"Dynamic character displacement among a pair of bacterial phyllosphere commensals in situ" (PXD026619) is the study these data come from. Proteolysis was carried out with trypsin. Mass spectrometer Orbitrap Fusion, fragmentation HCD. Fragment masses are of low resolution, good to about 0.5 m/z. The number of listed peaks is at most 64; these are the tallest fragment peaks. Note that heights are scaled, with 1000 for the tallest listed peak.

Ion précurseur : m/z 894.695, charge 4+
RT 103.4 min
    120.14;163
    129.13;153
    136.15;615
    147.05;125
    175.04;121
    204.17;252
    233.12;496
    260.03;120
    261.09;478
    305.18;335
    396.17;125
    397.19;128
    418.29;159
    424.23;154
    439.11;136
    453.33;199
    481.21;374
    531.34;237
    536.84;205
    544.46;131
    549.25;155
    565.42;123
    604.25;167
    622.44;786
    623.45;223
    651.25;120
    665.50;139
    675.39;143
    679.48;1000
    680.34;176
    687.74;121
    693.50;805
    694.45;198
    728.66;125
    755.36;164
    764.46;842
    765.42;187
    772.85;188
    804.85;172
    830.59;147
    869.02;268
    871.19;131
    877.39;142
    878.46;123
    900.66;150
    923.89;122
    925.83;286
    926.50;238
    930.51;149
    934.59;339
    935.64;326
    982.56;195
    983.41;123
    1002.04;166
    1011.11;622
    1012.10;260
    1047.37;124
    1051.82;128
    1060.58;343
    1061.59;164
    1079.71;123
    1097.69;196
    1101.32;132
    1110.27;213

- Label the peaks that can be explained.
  {"147.05": "y1 +K", "204.17": "y2 +G", "305.18": "y3 +T", "418.29": "y4 +L", "565.42": "y5 +F", "622.44": "y6 +G", "693.50": "y7 +A", "764.46": "y8 +A", "934.59": "y10 +GL", "1097.69": "y11 +Y", "679.48": "y13^2 +PY", "869.02": "b14^2", "982.56": "b16^2 +NI", "1011.11": "b17^2 +G", "1060.58": "b18^2 +V", "1110.27": "b19^2 +V", "129.13": "y1-H2O", "675.39": "y7-H2O", "1002.04": "b17-H2O^2", "120.14": "imm F", "136.15": "imm Y", "623.45": "y6+i", "694.45": "y7+i", "765.42": "y8+i"}

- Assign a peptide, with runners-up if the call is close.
  HKFEGELQDYC[+57.0215]VTENIGVVPYYGLAAGFLTGK - 0.99

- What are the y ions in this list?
  y1, y2, y3, y4, y5, y6, y7, y8, y10, y11 and y13.

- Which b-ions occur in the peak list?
  b14, b16, b17, b18 and b19.

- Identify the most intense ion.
  The peak at m/z 679.48 belongs to y13^2, i.e. the last 13 residues (PYYGLAAGFLTGK), charge 2+.